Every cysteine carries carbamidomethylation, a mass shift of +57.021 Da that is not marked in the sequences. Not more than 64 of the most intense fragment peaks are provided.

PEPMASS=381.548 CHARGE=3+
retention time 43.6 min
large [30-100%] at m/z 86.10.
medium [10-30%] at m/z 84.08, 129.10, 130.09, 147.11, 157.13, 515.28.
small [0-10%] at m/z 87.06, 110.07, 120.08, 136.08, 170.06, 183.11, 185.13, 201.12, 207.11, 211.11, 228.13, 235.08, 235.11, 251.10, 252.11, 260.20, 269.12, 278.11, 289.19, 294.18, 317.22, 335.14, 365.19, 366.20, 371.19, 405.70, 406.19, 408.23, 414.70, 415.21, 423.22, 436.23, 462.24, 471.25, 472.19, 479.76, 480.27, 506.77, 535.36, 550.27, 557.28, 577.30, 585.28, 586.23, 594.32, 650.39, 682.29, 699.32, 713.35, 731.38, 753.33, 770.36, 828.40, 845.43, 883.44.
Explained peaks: 84.08: immonium K-17, 86.10: immonium L/I, 87.06: immonium N, 110.07: immonium H, 129.10: y1-18, 130.09: y1-17, 136.08: immonium Y, 147.11: y1, 157.13: a2, 185.13: b2, 228.13: int LN, 252.11: int NH, 260.20: y2, 278.11: int NY, 317.22: y3, 335.14: int NYG, 366.20: y6^2+, 414.70: y7-17^2+, 423.22: y7^2+, 436.23: int ALNH, 471.25: y8-17^2+, 479.76: y8^2+, 506.77: y9-17^2+, 515.28: y9^2+, 577.30: y5-17, 594.32: y5, 731.38: y6, 828.40: y7-17, 845.43: y7, 883.44: b8
Proposed sequence: IALNHNYGIK
Confidence: 99%
Other contenders: nothing close
Calculated monoisotopic mass: 1141.6244 Da
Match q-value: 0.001
Source protein: Sialic acid-specific 9-O-acetylesterase (PBR_0354, D8DY05)
Protein's organism: Segatella baroniae
Order not shown by the fragments: N6-Y7

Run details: Sample: Segatella baroniae B14. Recorded for this sample: strain: B14; material: cells; medium: M2-B. Protease used: trypsin. Precursors were fragmented using HCD; instrument: Q Exactive HF.